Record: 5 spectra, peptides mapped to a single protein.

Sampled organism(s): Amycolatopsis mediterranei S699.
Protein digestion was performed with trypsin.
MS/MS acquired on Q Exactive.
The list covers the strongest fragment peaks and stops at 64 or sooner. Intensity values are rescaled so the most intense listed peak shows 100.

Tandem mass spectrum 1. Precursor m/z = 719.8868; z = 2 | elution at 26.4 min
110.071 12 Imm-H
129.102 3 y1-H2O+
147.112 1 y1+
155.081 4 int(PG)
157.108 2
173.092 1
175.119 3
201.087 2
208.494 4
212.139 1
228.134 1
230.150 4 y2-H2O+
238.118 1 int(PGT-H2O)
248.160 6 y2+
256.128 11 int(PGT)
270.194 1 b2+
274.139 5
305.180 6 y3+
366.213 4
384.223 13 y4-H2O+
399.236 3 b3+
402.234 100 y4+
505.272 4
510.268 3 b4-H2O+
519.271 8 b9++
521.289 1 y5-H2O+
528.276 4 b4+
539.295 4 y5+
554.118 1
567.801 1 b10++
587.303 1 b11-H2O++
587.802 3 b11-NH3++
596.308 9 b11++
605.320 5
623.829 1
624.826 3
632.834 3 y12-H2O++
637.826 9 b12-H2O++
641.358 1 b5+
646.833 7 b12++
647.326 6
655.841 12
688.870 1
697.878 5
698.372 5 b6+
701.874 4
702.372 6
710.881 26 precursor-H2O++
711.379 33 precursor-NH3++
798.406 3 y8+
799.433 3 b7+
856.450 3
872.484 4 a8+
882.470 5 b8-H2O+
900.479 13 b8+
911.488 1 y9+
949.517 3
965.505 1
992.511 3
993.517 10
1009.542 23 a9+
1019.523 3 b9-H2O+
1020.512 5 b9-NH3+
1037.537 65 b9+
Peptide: RLEELGTTHPGTK
ID confidence: very strong
Alternative assignments: none found

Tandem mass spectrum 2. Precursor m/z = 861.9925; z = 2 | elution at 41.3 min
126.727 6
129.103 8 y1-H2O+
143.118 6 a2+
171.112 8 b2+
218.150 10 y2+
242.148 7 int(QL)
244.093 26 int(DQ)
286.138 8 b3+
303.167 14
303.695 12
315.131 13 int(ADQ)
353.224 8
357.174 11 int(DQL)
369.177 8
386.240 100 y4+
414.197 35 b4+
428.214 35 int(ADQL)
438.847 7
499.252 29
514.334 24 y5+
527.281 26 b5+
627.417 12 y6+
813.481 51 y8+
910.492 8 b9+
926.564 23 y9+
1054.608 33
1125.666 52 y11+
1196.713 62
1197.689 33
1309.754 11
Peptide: VADQLAAQLGELKPAAK
ID confidence: very strong
Alternative assignments: none found

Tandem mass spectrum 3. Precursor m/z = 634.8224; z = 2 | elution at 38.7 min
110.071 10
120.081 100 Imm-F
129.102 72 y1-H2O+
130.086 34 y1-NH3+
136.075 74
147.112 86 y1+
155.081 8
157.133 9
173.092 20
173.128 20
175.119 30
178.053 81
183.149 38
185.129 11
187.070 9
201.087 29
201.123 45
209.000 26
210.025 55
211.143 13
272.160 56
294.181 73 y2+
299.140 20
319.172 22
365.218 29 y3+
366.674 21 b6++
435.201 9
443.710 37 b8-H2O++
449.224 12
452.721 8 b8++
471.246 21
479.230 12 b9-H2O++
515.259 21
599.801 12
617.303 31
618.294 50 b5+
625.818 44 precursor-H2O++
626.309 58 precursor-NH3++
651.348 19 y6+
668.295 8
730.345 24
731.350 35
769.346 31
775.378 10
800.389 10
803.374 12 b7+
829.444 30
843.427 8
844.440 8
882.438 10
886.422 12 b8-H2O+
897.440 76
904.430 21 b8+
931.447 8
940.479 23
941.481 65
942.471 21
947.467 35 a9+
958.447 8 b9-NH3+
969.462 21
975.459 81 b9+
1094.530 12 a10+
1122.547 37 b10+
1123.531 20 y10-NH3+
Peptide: QRFADNATAFK
ID confidence: very strong
Alternative assignments: none found

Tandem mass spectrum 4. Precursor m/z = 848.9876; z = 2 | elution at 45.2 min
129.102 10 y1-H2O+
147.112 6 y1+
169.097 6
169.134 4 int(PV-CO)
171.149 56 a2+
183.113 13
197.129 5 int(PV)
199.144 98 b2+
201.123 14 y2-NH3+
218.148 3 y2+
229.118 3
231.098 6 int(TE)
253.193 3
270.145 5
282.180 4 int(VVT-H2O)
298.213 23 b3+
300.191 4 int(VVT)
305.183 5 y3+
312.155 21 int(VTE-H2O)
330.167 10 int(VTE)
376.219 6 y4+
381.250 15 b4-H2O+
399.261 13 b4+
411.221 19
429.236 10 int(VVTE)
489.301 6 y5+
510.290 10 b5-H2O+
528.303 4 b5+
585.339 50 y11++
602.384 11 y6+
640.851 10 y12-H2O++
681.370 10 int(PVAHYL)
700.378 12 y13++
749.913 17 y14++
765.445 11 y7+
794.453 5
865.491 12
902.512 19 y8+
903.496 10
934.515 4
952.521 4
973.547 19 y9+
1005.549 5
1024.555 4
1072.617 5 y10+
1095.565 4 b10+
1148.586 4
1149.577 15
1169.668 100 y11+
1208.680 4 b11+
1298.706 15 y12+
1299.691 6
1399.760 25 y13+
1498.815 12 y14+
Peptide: VVVTEPVAHYLLASAK
ID confidence: very strong
Alternative assignments: none found

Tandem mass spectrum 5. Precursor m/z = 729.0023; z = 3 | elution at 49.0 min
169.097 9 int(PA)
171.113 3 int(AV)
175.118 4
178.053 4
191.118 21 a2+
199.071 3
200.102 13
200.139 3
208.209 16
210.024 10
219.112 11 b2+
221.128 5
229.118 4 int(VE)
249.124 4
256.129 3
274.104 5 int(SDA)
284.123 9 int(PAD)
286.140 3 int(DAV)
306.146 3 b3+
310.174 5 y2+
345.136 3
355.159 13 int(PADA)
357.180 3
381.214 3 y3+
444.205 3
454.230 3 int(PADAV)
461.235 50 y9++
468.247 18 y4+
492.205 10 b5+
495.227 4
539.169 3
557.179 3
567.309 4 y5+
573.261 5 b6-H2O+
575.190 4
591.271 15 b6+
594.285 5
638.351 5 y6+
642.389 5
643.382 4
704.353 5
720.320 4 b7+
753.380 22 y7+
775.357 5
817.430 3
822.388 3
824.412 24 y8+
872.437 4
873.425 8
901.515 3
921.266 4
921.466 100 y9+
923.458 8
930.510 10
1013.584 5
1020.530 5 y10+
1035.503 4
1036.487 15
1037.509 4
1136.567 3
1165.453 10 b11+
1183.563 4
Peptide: AFSDAVENDTDVPADAVSAYK
ID confidence: very strong
Alternative assignments: none found

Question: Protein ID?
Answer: Metal ABC transporter periplasmic protein (RAM_44635, A0A9R0UDR5).

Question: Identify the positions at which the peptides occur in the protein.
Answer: VADQLAAQLGELKPAAK (146-162), QRFADNATAFK (163-173), RLEELGTTHPGTK (182-194), VVVTEPVAHYLLASAK (195-210), AFSDAVENDTDVPADAVSAYK (218-238).

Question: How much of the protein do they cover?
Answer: 78 of 304 residues, which is 26%.